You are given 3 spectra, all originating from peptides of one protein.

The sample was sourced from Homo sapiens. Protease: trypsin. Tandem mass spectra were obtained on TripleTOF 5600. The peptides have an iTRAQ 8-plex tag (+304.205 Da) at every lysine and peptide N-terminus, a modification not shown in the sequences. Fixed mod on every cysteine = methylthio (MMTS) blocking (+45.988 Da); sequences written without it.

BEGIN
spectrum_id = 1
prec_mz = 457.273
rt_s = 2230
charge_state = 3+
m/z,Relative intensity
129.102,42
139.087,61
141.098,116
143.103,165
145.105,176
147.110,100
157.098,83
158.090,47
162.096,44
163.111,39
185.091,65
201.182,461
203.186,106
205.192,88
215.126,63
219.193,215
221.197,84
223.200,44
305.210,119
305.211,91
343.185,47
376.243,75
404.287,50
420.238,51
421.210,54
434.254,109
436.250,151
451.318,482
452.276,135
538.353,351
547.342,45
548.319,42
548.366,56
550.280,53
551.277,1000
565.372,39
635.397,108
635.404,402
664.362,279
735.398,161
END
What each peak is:
ion	m/z
y1	451.318
y2	538.353
y3	635.404
b1	436.250
b2	551.277
b3	664.362
b4	735.398
internal-PS-CO	157.098
internal-PS	185.091
whole tag	305.211
Hits:
1. MDLAPSK [very strong]

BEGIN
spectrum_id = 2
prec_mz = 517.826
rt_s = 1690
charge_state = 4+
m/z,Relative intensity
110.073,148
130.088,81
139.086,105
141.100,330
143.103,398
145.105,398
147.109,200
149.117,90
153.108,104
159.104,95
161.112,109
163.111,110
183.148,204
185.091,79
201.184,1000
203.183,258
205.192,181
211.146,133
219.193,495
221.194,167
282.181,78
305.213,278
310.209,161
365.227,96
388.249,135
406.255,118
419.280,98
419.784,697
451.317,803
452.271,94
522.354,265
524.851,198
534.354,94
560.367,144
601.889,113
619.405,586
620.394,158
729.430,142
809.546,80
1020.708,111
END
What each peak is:
ion	m/z
y1	451.317
y2	522.354
y3	619.405
y3²⁺	310.209
b1	406.255
b2²⁺	419.784
b4²⁺	524.851
b5²⁺	560.367
b6-H2O²⁺	601.889
internal-PLA	282.181
whole tag	305.213
Hits:
1. TKPLATTQPAK [very strong]

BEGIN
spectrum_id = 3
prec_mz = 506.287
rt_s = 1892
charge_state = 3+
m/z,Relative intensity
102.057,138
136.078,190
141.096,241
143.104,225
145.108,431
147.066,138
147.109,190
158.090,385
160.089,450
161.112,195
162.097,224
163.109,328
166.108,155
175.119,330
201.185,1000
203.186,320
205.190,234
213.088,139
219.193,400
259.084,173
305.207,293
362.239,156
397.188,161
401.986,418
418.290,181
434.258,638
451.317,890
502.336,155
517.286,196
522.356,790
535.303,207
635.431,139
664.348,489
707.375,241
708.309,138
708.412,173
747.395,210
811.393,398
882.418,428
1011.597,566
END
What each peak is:
ion	m/z
y1	451.317
y2	522.356
y3	635.431
b1	434.258
b2	535.303
b3	664.348
b4	811.393
b5	882.418
b2-H2O	517.286
Hits:
1. ETEM[Oxidation]ALAK [very strong]

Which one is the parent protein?
Microtubule-associated protein 4 (MAP4, P27816).

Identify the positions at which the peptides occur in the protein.
ETEMALAK (255-262), MDLAPSK (362-368), TKPLATTQPAK (701-711).

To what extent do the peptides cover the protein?
The peptides cover 26 of the 1152 residues, i.e. 2%.